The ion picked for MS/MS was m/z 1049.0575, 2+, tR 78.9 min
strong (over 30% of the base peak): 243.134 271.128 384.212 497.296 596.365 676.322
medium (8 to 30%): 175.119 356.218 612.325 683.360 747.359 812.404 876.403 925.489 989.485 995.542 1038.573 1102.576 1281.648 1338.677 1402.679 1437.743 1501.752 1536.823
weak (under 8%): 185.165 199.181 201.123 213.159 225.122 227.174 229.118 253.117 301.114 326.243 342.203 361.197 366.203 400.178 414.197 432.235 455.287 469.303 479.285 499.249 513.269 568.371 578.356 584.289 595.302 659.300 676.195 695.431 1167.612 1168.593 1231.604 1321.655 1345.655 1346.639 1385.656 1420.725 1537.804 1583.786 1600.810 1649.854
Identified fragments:
175.119,y1 +R
361.197,y2 +W
432.235,y3 +A
676.322,y5 +PM[Oxidation]
747.359,y6 +A
876.403,y7 +E
989.485,y8 +I
1102.576,y9 +I
1231.604,y10 +E
1345.655,y11 +N
1402.679,y12 +G
1501.752,y13 +V
1600.810,y14 +V
271.128,b2 +[Acetyl]-DI
384.212,b3 +L
497.296,b4 +I
596.365,b5 +V
695.431,b6 +V
995.542,b9 +GNE
612.325,y5-CH4SO
659.300,y5-NH3
683.360,y6-CH4SO
812.404,y7-CH4SO
925.489,y8-CH4SO
1038.573,y9-CH4SO
1167.612,y10-CH4SO
1281.648,y11-CH4SO
1338.677,y12-CH4SO
1385.656,y12-NH3
1437.743,y13-CH4SO
1536.823,y14-CH4SO
1583.786,y14-NH3
253.117,b2-H2O
366.203,b3-H2O
479.285,b4-H2O
578.356,b5-H2O
243.134,a2
356.218,a3
469.303,a4
568.371,a5
185.165,int(IV-CO)
199.181,int(IL-CO)
213.159,int(IV)
227.174,int(IL)
301.114,int(GNE)
326.243,int(LIV)
414.197,int(GNEI)
Peptide candidates:
#1 [Acetyl]-DILIVVGNEIIEAPM[Oxidation]AWR, 85%
#2 anything else, 15%
Precursor error: +1.4 ppm; Bond coverage: 15 of 17; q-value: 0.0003; Protein: Glycine amidinotransferase, mitochondrial (GATM, P50440); Protein positions: 170-187; Protein's organism: Homo sapiens; Order not fixed by the main ion series: D1-I2, P14-M15

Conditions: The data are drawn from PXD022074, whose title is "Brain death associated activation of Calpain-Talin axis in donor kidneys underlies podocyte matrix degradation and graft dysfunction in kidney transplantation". The sample originates from Homo sapiens. Proteins were subjected to digestion with trypsin. Data were collected on Q Exactive HF.